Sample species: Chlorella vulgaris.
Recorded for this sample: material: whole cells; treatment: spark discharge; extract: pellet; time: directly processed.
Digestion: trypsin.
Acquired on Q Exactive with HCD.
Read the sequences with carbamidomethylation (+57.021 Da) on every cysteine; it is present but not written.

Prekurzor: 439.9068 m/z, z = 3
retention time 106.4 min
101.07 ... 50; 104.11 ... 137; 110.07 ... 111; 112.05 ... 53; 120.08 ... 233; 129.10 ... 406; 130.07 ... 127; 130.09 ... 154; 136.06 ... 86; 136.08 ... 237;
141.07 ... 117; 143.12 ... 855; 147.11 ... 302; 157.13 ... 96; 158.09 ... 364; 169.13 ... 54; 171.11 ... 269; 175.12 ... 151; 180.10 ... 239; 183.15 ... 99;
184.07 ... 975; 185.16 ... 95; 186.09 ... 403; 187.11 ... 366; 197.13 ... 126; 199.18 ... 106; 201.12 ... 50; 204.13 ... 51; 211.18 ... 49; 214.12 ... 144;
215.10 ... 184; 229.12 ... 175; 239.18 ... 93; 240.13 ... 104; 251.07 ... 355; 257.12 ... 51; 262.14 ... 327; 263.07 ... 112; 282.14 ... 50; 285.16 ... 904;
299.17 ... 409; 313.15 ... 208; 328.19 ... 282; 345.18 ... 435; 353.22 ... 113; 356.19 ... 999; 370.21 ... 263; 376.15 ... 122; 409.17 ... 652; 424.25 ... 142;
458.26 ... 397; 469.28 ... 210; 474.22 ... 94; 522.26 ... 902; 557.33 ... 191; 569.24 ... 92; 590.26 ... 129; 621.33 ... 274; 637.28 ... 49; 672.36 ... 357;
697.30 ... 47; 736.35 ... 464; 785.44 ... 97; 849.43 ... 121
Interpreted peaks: 147.11 (y1), 262.14 (y2), 409.17 (y3), 522.26 (y4), 621.33 (y5), 736.35 (y6), 849.43 (y7), 171.11 (b2), 285.16 (b3), 356.19 (b4), 469.28 (b5), 129.10 (y1-18), 130.09 (y1-17), 345.18 (y3-64), 458.26 (y4-64), 557.33 (y5-64), 672.36 (y6-64), 785.44 (y7-64), 143.12 (a2), 158.09 (internal NA-28), 186.09 (internal NA), 187.11 (internal DV-28), 201.12 (internal LD-28), 214.12 (internal VN), 215.10 (internal DV), 229.12 (internal LD), 263.07 (internal M(ox)D), 299.17 (internal NAL), 376.15 (internal IM(ox)D)
Likeliest peptide: AVNALLDVIM(ox)DK, near certain
PTMs: oxidation on M10 | Calculated monoisotopic mass: 1316.7010 Da | Precursor mass error: -1.8 ppm | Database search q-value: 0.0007 | Taxon: Chlorella vulgaris